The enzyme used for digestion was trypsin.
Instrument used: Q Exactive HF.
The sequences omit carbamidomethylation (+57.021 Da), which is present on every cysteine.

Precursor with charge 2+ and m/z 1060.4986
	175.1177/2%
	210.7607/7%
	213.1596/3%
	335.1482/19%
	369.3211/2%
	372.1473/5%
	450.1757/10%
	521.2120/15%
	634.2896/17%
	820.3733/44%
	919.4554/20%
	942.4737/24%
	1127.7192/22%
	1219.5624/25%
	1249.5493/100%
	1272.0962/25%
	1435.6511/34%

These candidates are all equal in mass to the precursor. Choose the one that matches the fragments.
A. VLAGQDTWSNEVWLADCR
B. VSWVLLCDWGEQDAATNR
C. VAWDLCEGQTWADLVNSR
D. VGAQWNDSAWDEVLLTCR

The answer is A.

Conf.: 0.99
Peak annotations:
y10: 1249.5493
y6: 820.3733
y11: 1435.6511
y7: 919.4554
y2: 335.1482
y5: 634.2896
y4: 521.2120
y3: 450.1757
internal-AGQD: 372.1473
b2: 213.1596
y1: 175.1177